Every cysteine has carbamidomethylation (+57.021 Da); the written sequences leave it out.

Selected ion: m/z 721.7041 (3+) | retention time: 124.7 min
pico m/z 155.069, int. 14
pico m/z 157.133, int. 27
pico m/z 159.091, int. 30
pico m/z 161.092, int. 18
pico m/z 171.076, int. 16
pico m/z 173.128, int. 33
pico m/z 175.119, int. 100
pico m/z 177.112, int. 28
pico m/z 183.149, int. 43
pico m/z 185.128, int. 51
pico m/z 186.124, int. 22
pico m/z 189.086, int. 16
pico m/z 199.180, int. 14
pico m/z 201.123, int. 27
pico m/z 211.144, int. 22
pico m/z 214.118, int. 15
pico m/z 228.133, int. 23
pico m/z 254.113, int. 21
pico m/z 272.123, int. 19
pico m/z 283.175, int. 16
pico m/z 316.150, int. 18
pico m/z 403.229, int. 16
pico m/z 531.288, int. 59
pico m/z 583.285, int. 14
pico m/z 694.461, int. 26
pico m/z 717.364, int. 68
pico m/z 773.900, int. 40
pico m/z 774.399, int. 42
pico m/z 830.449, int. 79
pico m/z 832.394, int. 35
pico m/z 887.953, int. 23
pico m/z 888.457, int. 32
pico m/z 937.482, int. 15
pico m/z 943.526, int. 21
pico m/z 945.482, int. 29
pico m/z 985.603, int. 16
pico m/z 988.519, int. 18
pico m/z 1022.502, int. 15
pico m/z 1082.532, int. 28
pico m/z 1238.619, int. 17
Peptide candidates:
#1 TSTVDLPIENQLLWQIDR with a sodium ion in place of a proton (+21.982 Da) (unlocalised) - 90%
From protein: Heat shock 70 kDa protein 4 (HSPA4, P34932)
Observed mass: 2162.090 Da
Fragment ions:
159.091	imm. W
161.092	a2
171.076	b2-H2O
173.128	internal TV-CO
175.119	y1
183.149	internal LP-CO
189.086	b2
201.123	internal TV
211.144	internal LP
272.123	b3-H2O
316.150	internal TVD
403.229	y3
531.288	y4
717.364	y5
773.900	y12++
774.399	y12++ isotope
830.449	y6
887.953	y14++
888.457	y14++ isotope
937.482	y15++
943.526	y7

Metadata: This sample is of Homo sapiens origin. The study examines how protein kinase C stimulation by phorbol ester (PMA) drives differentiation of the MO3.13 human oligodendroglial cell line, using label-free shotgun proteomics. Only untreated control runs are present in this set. Recorded for this sample: strain: MO3.13 oligodendroglial cell line; material: cells; treatment: untreated control; medium: DMEM high glucose with 10% FBS. The sample was digested using trypsin. Peptides were fragmented with HCD and the spectra were recorded on Q Exactive.